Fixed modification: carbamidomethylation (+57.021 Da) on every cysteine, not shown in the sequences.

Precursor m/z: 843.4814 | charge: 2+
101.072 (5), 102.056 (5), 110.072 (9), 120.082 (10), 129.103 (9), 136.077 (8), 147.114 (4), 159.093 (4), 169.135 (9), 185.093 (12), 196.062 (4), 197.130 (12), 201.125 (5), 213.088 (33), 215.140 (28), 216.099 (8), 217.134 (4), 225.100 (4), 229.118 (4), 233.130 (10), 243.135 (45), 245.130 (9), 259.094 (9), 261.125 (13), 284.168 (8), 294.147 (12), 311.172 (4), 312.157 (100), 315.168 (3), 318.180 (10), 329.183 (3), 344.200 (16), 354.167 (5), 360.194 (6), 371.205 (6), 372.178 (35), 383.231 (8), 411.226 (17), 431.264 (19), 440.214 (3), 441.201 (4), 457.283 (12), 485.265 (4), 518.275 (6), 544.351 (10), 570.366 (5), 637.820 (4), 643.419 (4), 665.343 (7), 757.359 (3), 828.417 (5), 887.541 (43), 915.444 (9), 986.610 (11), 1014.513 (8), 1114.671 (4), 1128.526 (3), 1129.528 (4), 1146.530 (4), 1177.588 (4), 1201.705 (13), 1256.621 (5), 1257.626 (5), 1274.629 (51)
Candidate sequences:
#1 IEELSQVPFVILGNK (confidence 99%)
Precursor error: +4.9 ppm
Explained intensity: 41%
Taxon: Candida albicans
Measured neutral mass: 1684.948 Da
Peaks accounted for: 147.114 y1 | 318.180 y3 | 431.264 y4 | 544.351 y5 | 643.419 y6 | 887.541 y8 | 986.610 y9 | 1114.671 y10 | 1201.705 y11 | 243.135 b2 | 372.178 b3 | 485.265 b4 | 129.103 y1-H2O | 354.167 b3-H2O | 215.140 a2 | 311.172 int LSQ-H2O | 315.168 int SQV | 329.183 int LSQ | 344.200 int VPF | 457.283 int PFVI | 570.366 int PFVIL | 101.072 Q immonium | 102.056 E immonium | 120.082 F immonium
Probable second peptide in the scan: DPVVPYVSYFFSHK, charge 2, m/z 842.93; its peaks: 213.088 b2 | 312.157 b3 | 371.205 y3 | 411.226 b4 | 518.275 y4 | 665.343 y5 | 915.444 y7 | 1014.513 y8 | 1274.629 y10

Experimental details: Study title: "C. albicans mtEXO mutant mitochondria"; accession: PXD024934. The biological source of the sample is Candida albicans. The sample: material: isolated mitochondria; extract: FASP trypsin digest. Enzyme: trypsin. Acquisition: HCD on LTQ Orbitrap Elite.